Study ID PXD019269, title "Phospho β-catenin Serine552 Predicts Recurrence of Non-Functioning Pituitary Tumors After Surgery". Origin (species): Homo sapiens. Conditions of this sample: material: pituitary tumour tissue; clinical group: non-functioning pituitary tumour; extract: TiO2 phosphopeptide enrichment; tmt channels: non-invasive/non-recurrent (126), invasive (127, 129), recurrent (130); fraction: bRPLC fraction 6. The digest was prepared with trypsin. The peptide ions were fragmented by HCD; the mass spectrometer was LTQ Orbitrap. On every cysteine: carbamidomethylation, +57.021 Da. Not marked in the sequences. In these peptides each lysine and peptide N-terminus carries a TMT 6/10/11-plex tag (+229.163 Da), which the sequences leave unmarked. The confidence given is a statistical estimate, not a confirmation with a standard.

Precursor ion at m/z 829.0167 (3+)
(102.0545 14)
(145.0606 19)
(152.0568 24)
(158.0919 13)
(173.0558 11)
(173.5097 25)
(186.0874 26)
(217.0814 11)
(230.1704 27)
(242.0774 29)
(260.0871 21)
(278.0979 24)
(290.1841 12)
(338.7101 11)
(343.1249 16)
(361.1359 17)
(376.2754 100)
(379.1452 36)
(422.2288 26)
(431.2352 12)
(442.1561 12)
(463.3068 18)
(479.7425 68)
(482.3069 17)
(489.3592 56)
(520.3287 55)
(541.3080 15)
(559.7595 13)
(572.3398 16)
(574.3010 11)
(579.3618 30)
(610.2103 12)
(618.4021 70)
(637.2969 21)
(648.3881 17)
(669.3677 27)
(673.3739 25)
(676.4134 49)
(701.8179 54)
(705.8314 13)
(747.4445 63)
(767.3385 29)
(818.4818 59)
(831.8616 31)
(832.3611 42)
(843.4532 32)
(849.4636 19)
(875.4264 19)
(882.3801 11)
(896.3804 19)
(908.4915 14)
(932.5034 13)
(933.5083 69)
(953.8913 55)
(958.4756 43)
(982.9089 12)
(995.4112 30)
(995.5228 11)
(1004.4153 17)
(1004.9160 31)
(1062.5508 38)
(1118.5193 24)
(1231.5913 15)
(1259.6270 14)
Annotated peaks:
m/z 278.0979: y3 +N(deam)GS
m/z 379.1452: y4 +T
m/z 843.4532: b6
m/z 422.2288: b6++
m/z 958.4756: b7 +D
m/z 479.7425: b7++
m/z 637.2969: b10++ +GEE
m/z 701.8179: b11++ +E
m/z 767.3385: b12++ +M
m/z 831.8616: b13++ +E
m/z 896.3804: b14++ +E
m/z 953.8913: b15++ +D
m/z 1004.4153: b16++ +T
m/z 145.0606: y2-H2O
m/z 260.0871: y3-H2O
m/z 361.1359: y4-H2O
m/z 995.4112: b16-H2O++
m/z 102.0545: imm(E)
m/z 230.1704: whole tag
m/z 832.3611: b13++ 13C
m/z 1004.9160: b16++ 13C
Plausible peptides:
- RSGPTDDGEEEMEEDTVTN(deam)GS (80%)
- anything else (20%)
Precursor neutral mass: 2484.028 Da